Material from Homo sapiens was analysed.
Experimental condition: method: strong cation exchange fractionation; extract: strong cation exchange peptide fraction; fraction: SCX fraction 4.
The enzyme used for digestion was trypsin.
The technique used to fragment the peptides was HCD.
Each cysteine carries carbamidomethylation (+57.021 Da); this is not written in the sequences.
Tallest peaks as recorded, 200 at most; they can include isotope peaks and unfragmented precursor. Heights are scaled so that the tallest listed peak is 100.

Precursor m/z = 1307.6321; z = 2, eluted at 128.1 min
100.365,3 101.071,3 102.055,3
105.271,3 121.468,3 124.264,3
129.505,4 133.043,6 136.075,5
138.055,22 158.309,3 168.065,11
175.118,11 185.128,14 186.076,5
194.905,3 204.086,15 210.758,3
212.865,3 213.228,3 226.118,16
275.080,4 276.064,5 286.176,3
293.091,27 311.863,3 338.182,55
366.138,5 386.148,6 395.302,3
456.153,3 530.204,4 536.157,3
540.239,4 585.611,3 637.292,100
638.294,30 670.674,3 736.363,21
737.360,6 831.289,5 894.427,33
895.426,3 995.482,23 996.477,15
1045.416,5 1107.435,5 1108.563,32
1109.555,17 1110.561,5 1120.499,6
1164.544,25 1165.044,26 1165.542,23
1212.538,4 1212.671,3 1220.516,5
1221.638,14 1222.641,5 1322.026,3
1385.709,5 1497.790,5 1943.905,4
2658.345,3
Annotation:
- 101.071: Q immonium
- 102.055: E immonium
- 133.043: C(cam) immonium
- 136.075: Y immonium
- 175.118: y1
- 185.128: b2
- 226.118: internal PQ
- 286.176: b3
- 338.182: y2
- 386.148: internal PQC
- 530.204: internal PQCGS
- 540.239: y4
- 637.292: y5
- 638.294: y5 isotope
- 736.363: y6
- 737.360: y6 isotope
- 894.427: y8
- 895.426: y8 isotope
- 995.482: y9
- 996.477: y9 isotope
- 1108.563: y10
- 1164.544: y21²⁺
- 1165.044: y21²⁺ isotope
- 1165.542: y21²⁺ 2nd isotope
- 1221.638: y11
- 1222.641: y11 isotope
- 1497.790: y13
Hits:
#1 ALTPQCGSGEDLYILTGTVPSDYR as its M+1 isotope	fairly high, 90%
Modified residues: only the fixed ones
Formula: C113H177N29O40S
Calculated monoisotopic mass: 2612.2428 Da
Matched intensity: 70%
Cleavages seen: 12 of 23
Residues whose order the peaks leave open: A1-L2, P4-D11, L12-Y13, G17-T18, S21-D22